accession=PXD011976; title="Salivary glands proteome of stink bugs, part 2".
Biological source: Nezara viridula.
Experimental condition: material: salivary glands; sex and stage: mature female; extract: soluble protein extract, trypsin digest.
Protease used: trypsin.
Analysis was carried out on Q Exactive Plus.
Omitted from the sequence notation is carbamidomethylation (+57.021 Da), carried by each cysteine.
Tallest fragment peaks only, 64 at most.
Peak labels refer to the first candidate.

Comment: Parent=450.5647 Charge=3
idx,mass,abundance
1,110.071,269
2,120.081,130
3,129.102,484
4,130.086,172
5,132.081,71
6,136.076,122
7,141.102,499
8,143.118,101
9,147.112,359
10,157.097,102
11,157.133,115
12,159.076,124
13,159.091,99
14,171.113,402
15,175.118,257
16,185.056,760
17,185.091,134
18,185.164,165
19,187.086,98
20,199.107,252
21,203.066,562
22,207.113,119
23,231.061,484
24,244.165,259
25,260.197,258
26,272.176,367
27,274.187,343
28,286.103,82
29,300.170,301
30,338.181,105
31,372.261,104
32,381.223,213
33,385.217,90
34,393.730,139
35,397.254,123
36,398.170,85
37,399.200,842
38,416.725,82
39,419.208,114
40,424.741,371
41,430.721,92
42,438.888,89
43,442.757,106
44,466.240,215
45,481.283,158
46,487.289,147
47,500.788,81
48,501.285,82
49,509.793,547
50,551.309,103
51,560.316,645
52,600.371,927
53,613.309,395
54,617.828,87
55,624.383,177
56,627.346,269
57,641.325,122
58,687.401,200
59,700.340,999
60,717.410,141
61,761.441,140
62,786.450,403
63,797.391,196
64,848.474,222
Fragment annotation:
y1: 147.11
y2: 260.20
y3: 397.25
y5: 624.38
y6: 761.44
y6++: 381.22
y7: 848.47
y7++: 424.74
y8++: 481.28
y9++: 509.79
y10++: 560.32
y11++: 617.83
b2: 231.06
y1-H2O: 129.10
y1-NH3: 130.09
y9-H2O++: 500.79
y9-NH3++: 501.29
y10-H2O++: 551.31
a2: 203.07
immonium H: 110.07
Rank 1: DDTGLSHNLHLK
Probability correct: 99%
Modified residues: none; Elemental formula: C57H92N18O20; Theoretical neutral mass: 1348.6735 Da; Backbone bonds with an ion: 10 of 11; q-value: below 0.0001; Taxon: Nezara viridula; Measured neutral mass: 1348.672 Da
Likely co-fragmented peptide: TPSFQYR, 2+, precursor 449.72. Ions: y1 175.12, b2 199.11, y2 338.18, y3 466.24, y4 613.31, y5 700.34, y6 797.39